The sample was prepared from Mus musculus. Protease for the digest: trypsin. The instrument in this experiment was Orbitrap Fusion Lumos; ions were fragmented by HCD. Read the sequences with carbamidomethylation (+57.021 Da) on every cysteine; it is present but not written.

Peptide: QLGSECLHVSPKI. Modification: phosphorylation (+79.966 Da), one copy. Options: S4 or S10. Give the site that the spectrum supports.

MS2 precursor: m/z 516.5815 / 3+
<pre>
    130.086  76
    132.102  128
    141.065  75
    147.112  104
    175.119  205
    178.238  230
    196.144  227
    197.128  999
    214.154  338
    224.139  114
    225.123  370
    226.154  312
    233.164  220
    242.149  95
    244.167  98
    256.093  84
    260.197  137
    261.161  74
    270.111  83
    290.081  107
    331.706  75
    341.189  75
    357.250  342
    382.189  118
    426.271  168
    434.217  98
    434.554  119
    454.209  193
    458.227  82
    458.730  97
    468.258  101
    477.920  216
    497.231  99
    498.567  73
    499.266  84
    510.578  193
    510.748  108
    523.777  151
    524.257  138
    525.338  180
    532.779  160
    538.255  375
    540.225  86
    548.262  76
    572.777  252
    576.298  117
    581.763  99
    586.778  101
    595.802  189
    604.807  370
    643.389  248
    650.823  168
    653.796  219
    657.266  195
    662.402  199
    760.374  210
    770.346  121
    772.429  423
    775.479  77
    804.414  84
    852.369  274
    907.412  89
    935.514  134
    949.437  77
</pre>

The position is S10, as in QLGSECLHVS(ph)PKI. S10 fits y9++ at 581.763 and y6 at 760.374; the alternative, S4, fails to.

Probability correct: 0.99
Fragment annotation: y1 132.102 | a2 214.154 | b2-H2O 224.139 | b2-NH3 225.123 | internal PK 226.154 | b2 242.149 | y2 260.197 | internal EC 290.081 | y6-H3PO4++ 331.706 | y3 357.250 | y4-H3PO4 426.271 | b8-H2O++ 454.209 | y8-H3PO4++ 468.258 | b5-H2O 497.231 | p-H2O+++ 510.578 | y5-H3PO4 525.338 | y9-H3PO4++ 532.779 | internal ECLH 540.225 | y10-H3PO4++ 576.298 | y9++ 581.763 | y11-H3PO4++ 604.807 | y11++ 653.796 | b6-H2O 657.266 | y6-H3PO4 662.402 | y6 760.374 | b7-H2O 770.346 | y7-H3PO4 775.479 | b8-H2O 907.412 | y8-H3PO4 935.514